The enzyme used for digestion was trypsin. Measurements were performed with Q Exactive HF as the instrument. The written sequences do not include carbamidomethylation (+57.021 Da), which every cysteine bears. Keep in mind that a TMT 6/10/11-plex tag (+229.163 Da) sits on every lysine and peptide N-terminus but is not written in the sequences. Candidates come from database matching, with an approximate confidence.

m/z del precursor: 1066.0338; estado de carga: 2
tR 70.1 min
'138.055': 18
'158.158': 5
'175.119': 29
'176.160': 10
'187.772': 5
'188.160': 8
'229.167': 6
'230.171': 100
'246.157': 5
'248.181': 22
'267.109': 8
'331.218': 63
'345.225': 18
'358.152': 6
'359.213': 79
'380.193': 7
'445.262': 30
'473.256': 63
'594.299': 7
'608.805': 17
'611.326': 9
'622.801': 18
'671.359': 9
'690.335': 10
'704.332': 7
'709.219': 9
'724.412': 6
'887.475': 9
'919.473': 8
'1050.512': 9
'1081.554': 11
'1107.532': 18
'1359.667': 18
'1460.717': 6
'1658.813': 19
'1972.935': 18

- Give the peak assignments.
  175.119 [y1]; 230.171 [intact tag]; 246.157 [y2]; 267.109 [internal HE]; 331.218 [a1]; 345.225 [y3]; 358.152 [internal GHY]; 359.213 [b1]; 380.193 [internal LHE]; 445.262 [a2]; 473.256 [b2]; 594.299 [y5-NH3]; 611.326 [y5]; 622.801 [b9²⁺]; 671.359 [b4]; 704.332 [b10²⁺]; 724.412 [y6]; 887.475 [y7]; 919.473 [b6]; 1050.512 [b7]; 1081.554 [y9]; 1107.532 [b8]; 1359.667 [y11]; 1460.717 [y12]; 1658.813 [y14]

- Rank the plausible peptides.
  ENPTTFMGHYLHEVAR (confidence 99%)

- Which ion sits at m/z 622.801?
  What appears at m/z 622.801 is b9²⁺, namely the first 9 residues (ENPTTFMGH), charge 2+.

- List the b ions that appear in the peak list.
  b1, b2, b4, b6, b7, b8, b9 and b10.

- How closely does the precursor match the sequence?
  The calculated m/z equals 1066.0333; accordingly, the error equals +0.5 ppm.

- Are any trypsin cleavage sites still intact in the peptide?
  There are none.